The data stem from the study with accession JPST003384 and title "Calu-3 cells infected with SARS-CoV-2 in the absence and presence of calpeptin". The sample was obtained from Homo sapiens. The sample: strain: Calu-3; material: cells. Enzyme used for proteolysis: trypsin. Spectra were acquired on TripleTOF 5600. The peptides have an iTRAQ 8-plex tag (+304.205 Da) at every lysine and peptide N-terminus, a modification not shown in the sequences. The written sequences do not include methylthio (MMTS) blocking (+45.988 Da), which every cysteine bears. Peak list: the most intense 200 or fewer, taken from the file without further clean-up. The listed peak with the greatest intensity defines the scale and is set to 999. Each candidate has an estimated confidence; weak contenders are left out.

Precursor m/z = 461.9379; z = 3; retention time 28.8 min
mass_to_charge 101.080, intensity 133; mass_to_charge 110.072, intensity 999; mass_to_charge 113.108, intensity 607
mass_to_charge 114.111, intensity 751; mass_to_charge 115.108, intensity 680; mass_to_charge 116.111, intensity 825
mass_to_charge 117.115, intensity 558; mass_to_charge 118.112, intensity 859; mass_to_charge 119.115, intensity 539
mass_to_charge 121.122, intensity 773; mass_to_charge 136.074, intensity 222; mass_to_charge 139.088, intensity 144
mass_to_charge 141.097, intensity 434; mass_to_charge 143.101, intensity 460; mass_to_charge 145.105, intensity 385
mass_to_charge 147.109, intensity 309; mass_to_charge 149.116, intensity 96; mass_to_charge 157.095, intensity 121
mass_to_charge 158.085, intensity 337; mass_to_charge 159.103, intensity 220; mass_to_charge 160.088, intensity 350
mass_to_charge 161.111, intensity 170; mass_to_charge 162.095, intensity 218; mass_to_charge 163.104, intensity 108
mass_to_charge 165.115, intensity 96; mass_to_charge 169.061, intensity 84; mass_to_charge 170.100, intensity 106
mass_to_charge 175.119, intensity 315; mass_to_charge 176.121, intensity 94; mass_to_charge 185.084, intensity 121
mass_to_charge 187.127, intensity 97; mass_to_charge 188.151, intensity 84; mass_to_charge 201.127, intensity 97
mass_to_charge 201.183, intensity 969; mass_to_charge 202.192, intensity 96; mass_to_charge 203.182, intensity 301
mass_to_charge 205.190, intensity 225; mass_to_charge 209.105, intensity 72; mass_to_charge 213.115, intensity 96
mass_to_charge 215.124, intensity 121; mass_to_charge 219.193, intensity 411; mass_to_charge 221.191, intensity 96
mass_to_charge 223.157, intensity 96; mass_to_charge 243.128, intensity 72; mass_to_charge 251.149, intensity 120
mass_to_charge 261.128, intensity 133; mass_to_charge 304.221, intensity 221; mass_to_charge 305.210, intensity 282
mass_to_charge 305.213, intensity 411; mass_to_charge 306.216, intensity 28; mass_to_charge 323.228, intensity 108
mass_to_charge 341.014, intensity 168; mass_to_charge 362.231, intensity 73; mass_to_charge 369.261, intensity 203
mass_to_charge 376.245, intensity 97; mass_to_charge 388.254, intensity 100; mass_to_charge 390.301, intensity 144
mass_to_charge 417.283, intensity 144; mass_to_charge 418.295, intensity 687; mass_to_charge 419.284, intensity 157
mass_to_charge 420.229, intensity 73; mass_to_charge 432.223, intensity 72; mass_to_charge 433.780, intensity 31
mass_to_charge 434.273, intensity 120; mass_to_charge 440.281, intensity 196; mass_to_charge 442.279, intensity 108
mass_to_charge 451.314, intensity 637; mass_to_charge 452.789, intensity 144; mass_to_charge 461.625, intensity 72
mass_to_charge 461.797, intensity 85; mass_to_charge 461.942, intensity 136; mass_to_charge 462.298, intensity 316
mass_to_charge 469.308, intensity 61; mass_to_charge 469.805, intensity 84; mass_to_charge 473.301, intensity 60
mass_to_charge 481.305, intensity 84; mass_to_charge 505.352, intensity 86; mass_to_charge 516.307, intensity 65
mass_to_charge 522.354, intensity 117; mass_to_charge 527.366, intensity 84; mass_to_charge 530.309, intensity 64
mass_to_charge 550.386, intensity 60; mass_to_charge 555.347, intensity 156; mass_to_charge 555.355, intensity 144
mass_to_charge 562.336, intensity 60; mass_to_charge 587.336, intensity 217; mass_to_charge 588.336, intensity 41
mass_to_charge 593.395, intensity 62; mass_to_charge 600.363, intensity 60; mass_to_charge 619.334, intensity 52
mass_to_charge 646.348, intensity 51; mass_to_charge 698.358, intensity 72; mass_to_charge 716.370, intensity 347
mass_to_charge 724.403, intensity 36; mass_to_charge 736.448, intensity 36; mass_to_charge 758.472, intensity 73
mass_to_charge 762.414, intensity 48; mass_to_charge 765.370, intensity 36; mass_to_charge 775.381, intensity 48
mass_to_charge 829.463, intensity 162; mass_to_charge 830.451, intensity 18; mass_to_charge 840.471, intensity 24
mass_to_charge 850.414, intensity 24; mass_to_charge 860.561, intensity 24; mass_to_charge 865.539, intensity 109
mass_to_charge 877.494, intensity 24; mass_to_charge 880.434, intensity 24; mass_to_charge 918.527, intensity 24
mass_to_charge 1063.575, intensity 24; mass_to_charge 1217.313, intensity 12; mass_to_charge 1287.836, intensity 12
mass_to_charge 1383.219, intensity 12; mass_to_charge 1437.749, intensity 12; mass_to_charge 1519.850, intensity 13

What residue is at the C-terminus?
Residue: arginine (R).

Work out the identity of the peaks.
175.12 [y1 +R] | 530.31 [y4 +QQV] | 587.34 [y5 +G] | 716.37 [y6 +E] | 829.46 [y7 +L] | 418.30 [b1 +L] | 555.36 [b2 +H] | 698.36 [y6-H2O] | 390.30 [a1] | 527.37 [a2] | 461.94 [prec³⁺] | 110.07 [imm H] | 305.21 [tag ion] | 113.11 [tag reporter] | 114.11 [tag reporter] | 115.11 [tag reporter] | 116.11 [tag reporter] | 117.12 [tag reporter] | 118.11 [tag reporter] | 119.12 [tag reporter] | 121.12 [tag reporter] | 176.12 [y1 13C] | 306.22 [tag ion 13C] | 588.34 [y5 13C]

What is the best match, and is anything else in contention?
LHLEGQQVR
Match confidence: 98%
Alternative assignments: none close

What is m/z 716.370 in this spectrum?
m/z 716.370 corresponds to y6, i.e. the last 6 residues (EGQQVR), charge 1+.

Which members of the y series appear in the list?
y1, y4, y5, y6 and y7.